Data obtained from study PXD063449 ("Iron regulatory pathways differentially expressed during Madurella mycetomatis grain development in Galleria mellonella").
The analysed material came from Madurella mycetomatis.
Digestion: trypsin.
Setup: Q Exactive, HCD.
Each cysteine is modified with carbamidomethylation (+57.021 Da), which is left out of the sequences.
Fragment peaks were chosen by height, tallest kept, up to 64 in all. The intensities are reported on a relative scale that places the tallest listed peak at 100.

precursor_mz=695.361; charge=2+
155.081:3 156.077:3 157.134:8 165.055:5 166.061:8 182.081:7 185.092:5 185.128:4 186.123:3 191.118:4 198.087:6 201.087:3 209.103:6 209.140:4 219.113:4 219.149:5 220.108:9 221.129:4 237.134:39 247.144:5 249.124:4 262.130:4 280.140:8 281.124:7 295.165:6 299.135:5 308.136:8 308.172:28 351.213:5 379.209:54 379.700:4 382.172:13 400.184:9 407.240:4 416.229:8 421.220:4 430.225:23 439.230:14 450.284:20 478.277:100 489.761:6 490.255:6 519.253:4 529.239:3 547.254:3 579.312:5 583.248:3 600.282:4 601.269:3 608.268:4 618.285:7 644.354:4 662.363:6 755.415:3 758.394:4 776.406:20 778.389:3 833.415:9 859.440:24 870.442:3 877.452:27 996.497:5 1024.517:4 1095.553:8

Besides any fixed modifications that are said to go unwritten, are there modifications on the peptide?
No, there is none to report.

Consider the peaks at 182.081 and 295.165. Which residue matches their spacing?
Peak-to-peak difference 113.084; matches leucine or isoleucine (L/I), residue mass 113.084.

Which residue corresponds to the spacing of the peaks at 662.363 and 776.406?
The difference is 114.043, which corresponds to asparagine (N), residue mass 114.043.

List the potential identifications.
  VHAAVPSNTFAIY: 99%

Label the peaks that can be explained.
y(1) = 182.081 | y(2) = 295.165 | b(2) = 237.134 | b(3) = 308.172 | b(4) = 379.209 | b(5) = 478.277 | b(7) = 662.363 | b(8) = 776.406 | b(9) = 877.452 | b(9)^2 = 439.230 | b(10) = 1024.517 | b(11) = 1095.553 | b(7)-H2O = 644.354 | b(8)-H2O = 758.394 | b(8)-H2O^2 = 379.700 | b(9)-H2O = 859.440 | b(9)-H2O^2 = 430.225 | a(2) = 209.140 | a(4) = 351.213 | a(5) = 450.284 | AI-CO internal = 157.134 | PS internal = 185.092 | AI internal = 185.128 | FA-CO internal = 191.118 | HA internal = 209.103 | FA internal = 219.113 | TF-CO internal = 221.129 | TF internal = 249.124 | HAA internal = 280.140 | PSN-H2O internal = 281.124 | PSN internal = 299.135 | PSNT internal = 400.184 | PSNTF internal = 547.254 | PSNTFA internal = 618.285

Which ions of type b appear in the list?
b2, b3, b4, b5, b7, b8, b9, b10 and b11.

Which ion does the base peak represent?
The peak at m/z 478.277 comes from b(5), that is, the first 5 residues (VHAAV), charge 1+.

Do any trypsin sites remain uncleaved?
No missed sites.